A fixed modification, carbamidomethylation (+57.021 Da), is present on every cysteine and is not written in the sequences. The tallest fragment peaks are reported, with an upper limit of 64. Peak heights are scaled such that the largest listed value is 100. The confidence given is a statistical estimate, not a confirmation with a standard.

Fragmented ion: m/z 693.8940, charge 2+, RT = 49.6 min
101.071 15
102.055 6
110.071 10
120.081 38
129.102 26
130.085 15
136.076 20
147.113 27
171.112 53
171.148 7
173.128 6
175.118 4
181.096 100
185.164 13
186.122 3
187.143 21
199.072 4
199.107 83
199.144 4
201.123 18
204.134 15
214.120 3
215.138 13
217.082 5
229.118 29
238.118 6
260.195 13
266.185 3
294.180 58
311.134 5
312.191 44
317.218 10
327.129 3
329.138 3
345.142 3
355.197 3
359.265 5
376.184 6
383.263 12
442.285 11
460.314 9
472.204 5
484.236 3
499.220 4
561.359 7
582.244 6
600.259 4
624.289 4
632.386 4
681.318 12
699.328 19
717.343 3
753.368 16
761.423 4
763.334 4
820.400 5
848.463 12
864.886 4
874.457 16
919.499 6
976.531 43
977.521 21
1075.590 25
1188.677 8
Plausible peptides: {"PTIVGASEATTVLK": "99%"}
Mods: none
Theoretical neutral mass: 1385.7766 Da
Matched intensity: 63%
Bonds covered: 11 of 13
Residues the ladder does not order: P1-T2, S7-E8
Matched peaks:
- b2-18, 181.096
- b2, 199.107
- b3-18, 294.180
- a2, 171.112
- b3, 312.191
- y10, 976.531
- y1, 147.113
- y1-18, 129.102
- y11, 1075.590
- int TI-28, 187.143
- int TV, 201.123
- y1-17, 130.085
- y2, 260.195
- int TI, 215.138
- y8, 848.463
- y4, 460.314
- y12, 1188.677
- y5, 561.359
- y9, 919.499
- int TV-28, 173.128
- imm E, 102.055
- int SE, 217.082
- y3, 359.265
- int SE-18, 199.072
- y6, 632.386

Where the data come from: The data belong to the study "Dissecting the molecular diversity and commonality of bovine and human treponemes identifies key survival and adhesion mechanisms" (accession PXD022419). Sample details: material: cell pellet. Peptides were generated by digestion with trypsin. Instrument of acquisition: Q Exactive.